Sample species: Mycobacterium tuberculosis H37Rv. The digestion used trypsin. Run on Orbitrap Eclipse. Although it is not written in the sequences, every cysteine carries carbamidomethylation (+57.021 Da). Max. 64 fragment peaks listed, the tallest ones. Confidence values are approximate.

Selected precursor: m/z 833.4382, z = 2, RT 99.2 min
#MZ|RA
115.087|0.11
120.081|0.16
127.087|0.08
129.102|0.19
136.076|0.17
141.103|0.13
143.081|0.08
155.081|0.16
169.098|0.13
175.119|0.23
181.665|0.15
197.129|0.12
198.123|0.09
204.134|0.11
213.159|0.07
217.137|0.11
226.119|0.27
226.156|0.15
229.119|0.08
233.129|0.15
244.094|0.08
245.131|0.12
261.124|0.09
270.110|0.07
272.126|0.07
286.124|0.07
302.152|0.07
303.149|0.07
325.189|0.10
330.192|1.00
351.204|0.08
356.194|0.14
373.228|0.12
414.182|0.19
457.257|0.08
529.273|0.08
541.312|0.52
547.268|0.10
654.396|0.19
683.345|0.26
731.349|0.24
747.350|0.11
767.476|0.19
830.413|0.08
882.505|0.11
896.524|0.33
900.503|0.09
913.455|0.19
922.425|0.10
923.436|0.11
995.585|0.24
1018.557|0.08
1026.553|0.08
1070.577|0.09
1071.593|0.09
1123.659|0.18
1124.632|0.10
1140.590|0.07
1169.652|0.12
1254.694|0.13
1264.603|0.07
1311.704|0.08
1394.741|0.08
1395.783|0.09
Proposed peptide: AADPGMQVEILPAPTR 0.99
Modifications: none
Elemental formula: C72H120N20O23S
Share of listed intensity explained: 30%
Organism: Mycobacterium tuberculosis
Observed mass: 1664.862 Da
Assigned peaks: 175.119 [y1] | 541.312 [y5] | 654.396 [y6] | 767.476 [y7] | 896.524 [y8] | 995.585 [y9] | 1123.659 [y10] | 1254.694 [y11] | 1311.704 [y12] | 143.081 [b2] | 356.194 [y3-NH3] | 115.087 [a2] | 270.110 [internal DPG] | 286.124 [internal PGM] | 414.182 [internal PGMQ]